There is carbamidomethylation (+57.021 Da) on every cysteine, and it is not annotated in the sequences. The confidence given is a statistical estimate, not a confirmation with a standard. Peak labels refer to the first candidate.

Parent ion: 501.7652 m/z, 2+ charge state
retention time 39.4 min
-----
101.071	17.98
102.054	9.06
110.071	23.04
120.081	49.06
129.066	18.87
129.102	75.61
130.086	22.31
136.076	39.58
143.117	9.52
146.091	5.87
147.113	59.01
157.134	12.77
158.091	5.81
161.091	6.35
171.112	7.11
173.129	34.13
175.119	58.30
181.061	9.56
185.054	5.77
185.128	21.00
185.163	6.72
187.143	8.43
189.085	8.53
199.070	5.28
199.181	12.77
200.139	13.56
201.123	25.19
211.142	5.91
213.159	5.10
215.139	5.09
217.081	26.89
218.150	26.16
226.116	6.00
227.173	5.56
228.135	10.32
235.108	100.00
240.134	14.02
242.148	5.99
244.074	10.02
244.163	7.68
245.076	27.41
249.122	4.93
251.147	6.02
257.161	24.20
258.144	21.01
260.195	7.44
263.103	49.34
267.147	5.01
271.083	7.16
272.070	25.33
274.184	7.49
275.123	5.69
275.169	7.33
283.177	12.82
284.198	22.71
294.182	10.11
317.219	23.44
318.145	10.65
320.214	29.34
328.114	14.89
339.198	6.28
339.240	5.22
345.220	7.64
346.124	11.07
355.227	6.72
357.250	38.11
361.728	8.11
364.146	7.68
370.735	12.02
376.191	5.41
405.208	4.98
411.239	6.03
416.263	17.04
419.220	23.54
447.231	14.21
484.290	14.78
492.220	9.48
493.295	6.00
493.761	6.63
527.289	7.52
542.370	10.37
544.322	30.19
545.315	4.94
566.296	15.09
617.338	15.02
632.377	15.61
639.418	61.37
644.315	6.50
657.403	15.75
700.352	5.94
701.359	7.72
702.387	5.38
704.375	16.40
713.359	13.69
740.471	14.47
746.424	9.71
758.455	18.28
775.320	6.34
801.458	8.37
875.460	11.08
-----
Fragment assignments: [(175.119, "y1"), (274.184, "y2"), (345.220, "y3"), (416.263, "y4"), (544.322, "y5"), (657.403, "y6"), (758.455, "y7"), (245.076, "b2"), (346.124, "b3"), (158.091, "y1-NH3"), (257.161, "y2-NH3"), (527.289, "y5-NH3"), (328.114, "b3-H2O"), (217.081, "a2"), (101.071, "Q immonium"), (102.054, "E immonium")]
Putative peptide: DETLQAAVR
Reliability: near certain, 99%
Mods: none | Formula: C41H71N13O16 | Monoisotopic mass: 1001.5142 Da | Matched intensity: 18% | Neutral mass: 1001.516 Da | Residues whose order the peaks leave open: D1-E2

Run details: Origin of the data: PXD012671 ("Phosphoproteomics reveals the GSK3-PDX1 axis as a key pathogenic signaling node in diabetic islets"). Species listed for the study: Homo sapiens and Mus musculus. Conditions of this sample: material: pancreatic islets. Cleavage enzyme: trypsin. Fragment spectra were generated by HCD and measured on Q Exactive.